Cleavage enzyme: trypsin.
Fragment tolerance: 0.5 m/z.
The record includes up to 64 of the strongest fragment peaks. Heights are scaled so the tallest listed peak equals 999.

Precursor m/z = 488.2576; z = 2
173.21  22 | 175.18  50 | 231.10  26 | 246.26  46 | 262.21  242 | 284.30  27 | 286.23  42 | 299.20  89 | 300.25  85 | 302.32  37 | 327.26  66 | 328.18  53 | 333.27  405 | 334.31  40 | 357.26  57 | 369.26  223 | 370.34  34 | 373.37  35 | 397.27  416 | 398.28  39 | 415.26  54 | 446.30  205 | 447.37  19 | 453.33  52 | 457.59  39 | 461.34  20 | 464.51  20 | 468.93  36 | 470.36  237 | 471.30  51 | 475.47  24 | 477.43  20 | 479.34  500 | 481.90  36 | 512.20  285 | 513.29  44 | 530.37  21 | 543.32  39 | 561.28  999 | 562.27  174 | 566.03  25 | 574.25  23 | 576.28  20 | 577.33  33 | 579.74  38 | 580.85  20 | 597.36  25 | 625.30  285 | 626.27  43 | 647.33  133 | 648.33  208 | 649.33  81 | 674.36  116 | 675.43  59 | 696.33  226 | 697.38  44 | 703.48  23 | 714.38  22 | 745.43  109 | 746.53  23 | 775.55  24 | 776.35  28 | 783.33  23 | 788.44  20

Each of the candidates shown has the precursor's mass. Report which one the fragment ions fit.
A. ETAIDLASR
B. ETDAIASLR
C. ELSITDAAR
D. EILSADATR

Selected: A, ETAIDLASR. The number of matched b and y ions is 13 for A, 6 for B, 2 for C and 1 for D.

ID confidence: confident, 99%
Assigned peaks:
* 175.18 = y(1)
* 231.10 = b(2)
* 262.21 = y(2)
* 333.27 = y(3)
* 397.27 = b(4)-H2O
* 398.28 = b(4)-H2O isotope
* 415.26 = b(4)
* 446.30 = y(4)
* 447.37 = y(4) isotope
* 479.34 = precursor-H2O++
* 512.20 = b(5)-H2O
* 513.29 = b(5)-H2O isotope
* 530.37 = b(5)
* 543.32 = y(5)-H2O
* 561.28 = y(5)
* 562.27 = y(5) isotope
* 625.30 = b(6)-H2O
* 626.27 = b(6)-H2O isotope
* 674.36 = y(6)
* 675.43 = y(6) isotope
* 696.33 = b(7)-H2O
* 697.38 = b(7)-H2O isotope
* 714.38 = b(7)
* 745.43 = y(7)
* 746.53 = y(7) isotope
* 783.33 = b(8)-H2O